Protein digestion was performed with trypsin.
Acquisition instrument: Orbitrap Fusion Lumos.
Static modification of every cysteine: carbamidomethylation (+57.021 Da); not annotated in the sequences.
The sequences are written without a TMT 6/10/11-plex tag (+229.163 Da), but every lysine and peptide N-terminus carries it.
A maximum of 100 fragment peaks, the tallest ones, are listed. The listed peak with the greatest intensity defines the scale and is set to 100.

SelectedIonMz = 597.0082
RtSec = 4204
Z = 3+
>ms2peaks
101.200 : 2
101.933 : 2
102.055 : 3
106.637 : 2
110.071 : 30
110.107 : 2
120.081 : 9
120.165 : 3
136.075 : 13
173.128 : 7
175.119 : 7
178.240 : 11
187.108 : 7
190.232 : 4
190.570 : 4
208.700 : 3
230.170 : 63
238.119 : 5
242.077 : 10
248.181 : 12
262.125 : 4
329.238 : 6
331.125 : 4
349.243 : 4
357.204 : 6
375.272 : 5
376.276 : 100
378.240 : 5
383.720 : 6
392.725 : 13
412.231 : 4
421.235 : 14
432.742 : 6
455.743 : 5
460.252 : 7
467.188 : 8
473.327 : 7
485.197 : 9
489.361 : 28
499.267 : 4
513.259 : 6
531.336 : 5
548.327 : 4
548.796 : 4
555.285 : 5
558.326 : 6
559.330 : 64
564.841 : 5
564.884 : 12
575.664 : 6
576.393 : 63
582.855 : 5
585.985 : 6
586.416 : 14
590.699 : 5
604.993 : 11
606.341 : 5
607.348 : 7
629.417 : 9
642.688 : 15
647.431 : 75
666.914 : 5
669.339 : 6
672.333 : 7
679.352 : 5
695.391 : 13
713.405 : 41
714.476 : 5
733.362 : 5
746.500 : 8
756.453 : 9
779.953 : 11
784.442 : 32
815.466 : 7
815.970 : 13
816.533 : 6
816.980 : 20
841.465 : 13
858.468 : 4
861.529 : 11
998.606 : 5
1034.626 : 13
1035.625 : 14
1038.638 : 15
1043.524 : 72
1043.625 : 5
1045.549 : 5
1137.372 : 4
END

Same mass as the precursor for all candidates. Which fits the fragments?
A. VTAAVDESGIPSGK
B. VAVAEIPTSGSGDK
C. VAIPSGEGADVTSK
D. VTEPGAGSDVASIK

It's D: VTEPGAGSDVASIK. Matched ions (b and y): 2 for A, 3 for B, 2 for C and 12 for D.

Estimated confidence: 0.99
Labelled peaks: 102.06 Imm-E; 230.17 cleaved tag; 329.24 b1+; 331.13 internal-AGSD; 376.28 y1+; 485.20 internal-PGAGSD; 489.36 y2+; 531.34 a3+; 559.33 b3+; 576.39 y3+; 629.42 y4-H2O+; 647.43 y4+; 695.39 b5-H2O+; 713.41 b5+; 746.50 y5+; 784.44 b6+; 841.47 b7+; 861.53 y6+; 1043.52 b9+